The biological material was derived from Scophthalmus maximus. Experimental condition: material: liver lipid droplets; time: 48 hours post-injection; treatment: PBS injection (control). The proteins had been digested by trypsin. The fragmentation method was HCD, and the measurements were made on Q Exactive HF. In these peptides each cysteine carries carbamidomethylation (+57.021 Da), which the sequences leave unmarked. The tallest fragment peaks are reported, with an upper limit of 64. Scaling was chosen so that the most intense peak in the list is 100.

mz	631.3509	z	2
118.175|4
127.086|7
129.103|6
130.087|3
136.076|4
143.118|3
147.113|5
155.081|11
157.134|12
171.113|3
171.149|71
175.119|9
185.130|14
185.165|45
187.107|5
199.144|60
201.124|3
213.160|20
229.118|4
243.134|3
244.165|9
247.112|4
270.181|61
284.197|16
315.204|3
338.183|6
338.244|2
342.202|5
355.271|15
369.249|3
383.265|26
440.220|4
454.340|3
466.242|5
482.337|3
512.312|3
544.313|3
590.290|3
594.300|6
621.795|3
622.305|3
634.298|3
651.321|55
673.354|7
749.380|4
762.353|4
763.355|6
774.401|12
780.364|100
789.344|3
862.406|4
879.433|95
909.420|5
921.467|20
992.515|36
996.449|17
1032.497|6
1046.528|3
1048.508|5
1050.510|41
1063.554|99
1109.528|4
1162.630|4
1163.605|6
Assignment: VVALVEGQQYR
Assignment confidence: almost certain, 99%
Modified residues: none
Monoisotopic mass: 1260.6826 Da
Precursor mass error: +3.7 ppm
Matched intensity: 79%
Measured neutral mass: 1260.687 Da
Order taken from the database: none
Ion assignments:
ion	m/z
Y immonium	136.076
int(VA-CO)	143.118
int(AL-CO)	157.134
int(VA)	171.113
a(2)	171.149
y(1)	175.119
int(AL)	185.130
int(LV-CO)	185.165
b(2)	199.144
int(VE-CO)	201.124
int(LV)	213.160
int(VE)	229.118
b(3)	270.181
int(VAL)	284.197
y(2)	338.183
int(LVE)	342.202
a(4)	355.271
b(4)	383.265
y(7)++	440.220
a(5)	454.340
y(3)	466.242
b(5)	482.337
y(4)	594.300
y(5)-NH3	634.298
y(5)	651.321
y(6)-H2O	762.353
y(6)	780.364
y(7)-NH3	862.406
y(7)	879.433
y(8)	992.515
y(9)-NH3	1046.528
y(9)	1063.554
y(10)	1162.630